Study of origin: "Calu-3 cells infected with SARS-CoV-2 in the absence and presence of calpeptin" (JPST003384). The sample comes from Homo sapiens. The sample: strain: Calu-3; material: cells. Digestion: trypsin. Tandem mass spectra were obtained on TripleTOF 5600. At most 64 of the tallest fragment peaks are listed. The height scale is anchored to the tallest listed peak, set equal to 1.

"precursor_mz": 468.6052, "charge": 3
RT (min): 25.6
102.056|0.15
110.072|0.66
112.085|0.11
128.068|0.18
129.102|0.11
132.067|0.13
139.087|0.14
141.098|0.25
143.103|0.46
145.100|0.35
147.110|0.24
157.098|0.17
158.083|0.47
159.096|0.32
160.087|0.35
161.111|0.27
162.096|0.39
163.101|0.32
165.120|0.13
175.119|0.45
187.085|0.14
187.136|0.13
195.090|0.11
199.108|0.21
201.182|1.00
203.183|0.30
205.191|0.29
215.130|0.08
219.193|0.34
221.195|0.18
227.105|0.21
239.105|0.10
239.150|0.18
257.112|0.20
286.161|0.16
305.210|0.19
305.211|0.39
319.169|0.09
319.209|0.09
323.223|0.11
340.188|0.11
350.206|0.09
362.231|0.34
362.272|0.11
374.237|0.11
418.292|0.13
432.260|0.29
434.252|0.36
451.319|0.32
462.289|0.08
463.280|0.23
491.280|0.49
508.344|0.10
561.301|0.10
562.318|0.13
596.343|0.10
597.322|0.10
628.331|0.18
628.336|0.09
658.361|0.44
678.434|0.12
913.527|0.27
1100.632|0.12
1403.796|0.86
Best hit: [+304.2054]-GEVRPELGSR
ID confidence: fairly high
Modifications: an iTRAQ 8-plex tag on the N-terminus
Molecular formula: C52[13C]7H102N19[15N]O19
Calculated monoisotopic mass: 1402.7835 Da
Cleavages seen: 7 of 9
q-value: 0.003
Neutral mass: 1402.794 Da
Order not fixed by the main ion series: V3-R4, G8-S9
Labelled peaks: 102.056: E immonium | 160.087: y3 2+ | 175.119: y1 | 305.211: tag ion | 319.169: y3 | 362.231: b1 | 432.260: y4 | 463.280: a2 | 491.280: b2 | 561.301: y5 | 658.361: y6 | 913.527: y8 | 1403.796: precursor